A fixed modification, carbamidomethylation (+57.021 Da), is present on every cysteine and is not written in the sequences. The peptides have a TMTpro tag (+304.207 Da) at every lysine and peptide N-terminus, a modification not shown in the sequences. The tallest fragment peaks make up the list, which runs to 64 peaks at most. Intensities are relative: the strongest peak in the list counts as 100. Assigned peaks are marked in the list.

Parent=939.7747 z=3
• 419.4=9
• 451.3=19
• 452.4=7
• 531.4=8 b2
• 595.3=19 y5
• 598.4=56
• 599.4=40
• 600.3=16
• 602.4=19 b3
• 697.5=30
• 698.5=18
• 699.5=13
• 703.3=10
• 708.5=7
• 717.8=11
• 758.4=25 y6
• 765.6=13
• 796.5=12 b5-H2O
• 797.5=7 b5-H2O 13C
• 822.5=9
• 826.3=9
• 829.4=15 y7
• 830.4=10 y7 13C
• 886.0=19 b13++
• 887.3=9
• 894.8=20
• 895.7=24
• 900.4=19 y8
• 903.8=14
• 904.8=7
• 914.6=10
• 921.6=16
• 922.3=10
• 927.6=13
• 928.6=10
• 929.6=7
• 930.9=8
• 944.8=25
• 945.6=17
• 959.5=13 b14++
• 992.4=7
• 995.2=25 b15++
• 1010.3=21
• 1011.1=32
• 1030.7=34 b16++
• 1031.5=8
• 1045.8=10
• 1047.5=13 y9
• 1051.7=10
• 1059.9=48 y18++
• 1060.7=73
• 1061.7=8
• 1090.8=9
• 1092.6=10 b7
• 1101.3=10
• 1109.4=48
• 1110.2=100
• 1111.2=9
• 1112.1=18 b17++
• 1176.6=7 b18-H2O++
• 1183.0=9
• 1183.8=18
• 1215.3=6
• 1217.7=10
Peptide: LLAPDMFTESDDMFAAYFDSAR - 0.90
PTMs: only the fixed ones
Molecular formula: C120[13C]7H186N26[15N]2O40S2
Calculated monoisotopic mass: 2816.2998 Da
Mass error: +0.9 ppm
Share of listed intensity explained: 28%
Bond coverage: 9 of 21
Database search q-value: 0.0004
Source protein: Serine/threonine-protein kinase PRP4 homolog (PRP4K, Q13523)

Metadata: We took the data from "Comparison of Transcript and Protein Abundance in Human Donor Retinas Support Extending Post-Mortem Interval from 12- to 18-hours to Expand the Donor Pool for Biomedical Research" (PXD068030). Sample from Homo sapiens. Sample conditions: material: retina (macular punch inferior to fovea); mixed in multiplex: post-mortem interval 12 h and 18 h, 7 donors; fraction: high pH fraction 28% acetonitrile. enzyme=trypsin. The spectra come from Orbitrap Eclipse, and fragmentation was by CID. Expect fragment mass errors of up to 0.5 m/z.